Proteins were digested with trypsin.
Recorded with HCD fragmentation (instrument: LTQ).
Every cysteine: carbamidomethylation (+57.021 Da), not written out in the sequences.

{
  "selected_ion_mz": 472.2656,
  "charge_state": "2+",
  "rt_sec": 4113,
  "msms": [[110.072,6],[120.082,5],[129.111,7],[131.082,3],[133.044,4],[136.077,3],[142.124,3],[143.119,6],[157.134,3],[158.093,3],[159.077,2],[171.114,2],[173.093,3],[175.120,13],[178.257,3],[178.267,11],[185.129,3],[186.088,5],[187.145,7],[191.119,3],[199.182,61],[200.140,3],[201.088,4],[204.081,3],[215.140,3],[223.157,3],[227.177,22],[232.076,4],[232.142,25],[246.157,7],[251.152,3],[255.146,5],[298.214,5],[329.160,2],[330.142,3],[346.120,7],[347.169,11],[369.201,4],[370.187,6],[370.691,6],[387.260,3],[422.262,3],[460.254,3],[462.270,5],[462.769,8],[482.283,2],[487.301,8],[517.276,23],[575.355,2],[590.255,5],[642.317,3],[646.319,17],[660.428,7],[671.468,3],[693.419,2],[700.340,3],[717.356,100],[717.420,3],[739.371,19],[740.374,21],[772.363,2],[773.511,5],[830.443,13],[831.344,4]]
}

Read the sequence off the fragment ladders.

Precursor m/z 472.2656, charge 2+, neutral mass 942.517 Da.

We read the y series from the C-terminus, starting from water plus a proton (19.018):
y1 175.120: +156.102 = R
y2 232.142: +57.022 = G
y3 347.169: +115.027 = maybe D
y4 460.254: +113.085 = L/I
y5 517.276: +57.022 = G
y6 646.319: +129.043 = E
y7 717.356: +71.037 = A
y8 830.443: +113.087 = L/I
Subtracting the last y ion from MH+: 113.08 = L/I

b series, read from the N-terminus, beginning at a proton (1.007):
b2 227.177: +226.170 = maybe L/I + L/I
b3 298.214: +71.037 = A

Reading, N- to C-terminus: LLAEGL<115.027>GR (unresolved stretches are given as masses). Read L as L or I.

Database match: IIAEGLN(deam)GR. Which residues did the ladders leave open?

115.027 Da is N(deam), whose residues add up to 115.027.
The peptide's calculated mass is 942.513 Da.

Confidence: near certain, 99%
Assignments:
717.356 y(7)
199.182 a(2)
232.142 y(2)
517.276 y(5)
227.177 b(2)
646.319 y(6)
175.120 y(1)
830.443 y(8)
347.169 y(3)
143.119 int(GL-CO)
298.214 b(3)
201.088 int(AE)
460.254 y(4)
185.129 int(IA)
157.134 int(IA-CO)
330.142 y(3)-NH3
173.093 int(AE-CO)
158.093 y(1)-NH3
171.114 int(GL)
329.160 y(3)-H2O